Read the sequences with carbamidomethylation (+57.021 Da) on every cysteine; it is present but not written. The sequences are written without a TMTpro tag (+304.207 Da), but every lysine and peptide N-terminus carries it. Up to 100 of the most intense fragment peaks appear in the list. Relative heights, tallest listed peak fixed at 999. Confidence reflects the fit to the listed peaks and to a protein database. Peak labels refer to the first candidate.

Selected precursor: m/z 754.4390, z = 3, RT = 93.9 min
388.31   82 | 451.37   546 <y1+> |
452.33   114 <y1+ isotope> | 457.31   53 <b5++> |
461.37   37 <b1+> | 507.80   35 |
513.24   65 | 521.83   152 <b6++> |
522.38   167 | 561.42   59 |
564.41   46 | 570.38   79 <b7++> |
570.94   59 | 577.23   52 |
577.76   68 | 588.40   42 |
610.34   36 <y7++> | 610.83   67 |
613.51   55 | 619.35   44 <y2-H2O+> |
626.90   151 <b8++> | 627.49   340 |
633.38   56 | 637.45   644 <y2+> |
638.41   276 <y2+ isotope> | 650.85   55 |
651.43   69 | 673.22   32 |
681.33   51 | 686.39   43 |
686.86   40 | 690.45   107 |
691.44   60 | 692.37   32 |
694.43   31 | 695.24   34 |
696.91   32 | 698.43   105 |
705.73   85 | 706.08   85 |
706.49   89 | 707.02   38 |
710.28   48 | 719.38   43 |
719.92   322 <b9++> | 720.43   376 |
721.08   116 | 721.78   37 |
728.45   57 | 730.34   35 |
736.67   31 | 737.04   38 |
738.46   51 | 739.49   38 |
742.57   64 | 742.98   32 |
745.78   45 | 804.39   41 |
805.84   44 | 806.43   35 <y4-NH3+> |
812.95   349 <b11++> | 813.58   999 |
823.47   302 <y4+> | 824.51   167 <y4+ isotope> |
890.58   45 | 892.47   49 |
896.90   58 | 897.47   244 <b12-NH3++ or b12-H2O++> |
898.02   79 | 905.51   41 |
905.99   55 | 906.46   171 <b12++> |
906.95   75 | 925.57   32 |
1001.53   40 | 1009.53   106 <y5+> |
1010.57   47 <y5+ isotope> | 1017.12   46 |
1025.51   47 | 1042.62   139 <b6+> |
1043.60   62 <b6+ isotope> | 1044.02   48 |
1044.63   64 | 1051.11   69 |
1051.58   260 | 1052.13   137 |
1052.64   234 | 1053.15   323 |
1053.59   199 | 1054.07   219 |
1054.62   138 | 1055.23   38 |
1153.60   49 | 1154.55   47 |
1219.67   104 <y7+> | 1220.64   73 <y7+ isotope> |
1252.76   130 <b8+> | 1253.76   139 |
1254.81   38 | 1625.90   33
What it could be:
1) RPLLEEPLWADWK (99%)
Modifications: only the fixed ones; Calculated monoisotopic mass: 2260.2865 Da; Precursor error: +3.8 ppm; Cleavages seen: 8 of 12; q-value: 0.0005; Protein match: Phytoene dehydrogenase (KY5_2084, A0A291Q667); Protein positions: 140-152; Organism: Streptomyces formicae; Neutral mass: 2260.295 Da; Residues whose order the peaks leave open: P2-E5, A10-D11

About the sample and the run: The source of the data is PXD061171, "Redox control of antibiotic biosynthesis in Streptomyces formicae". Sample: Streptomyces formicae. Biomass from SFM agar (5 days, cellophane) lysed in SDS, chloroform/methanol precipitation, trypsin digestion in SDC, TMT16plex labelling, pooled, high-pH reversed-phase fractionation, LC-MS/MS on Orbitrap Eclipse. Sample details: material: whole-cell biomass; medium: SFM agar; time: 5 days growth. Digested with trypsin. Fragmentation by CID; spectra measured on Orbitrap Eclipse. Fragment masses are of low resolution, good to about 0.5 m/z.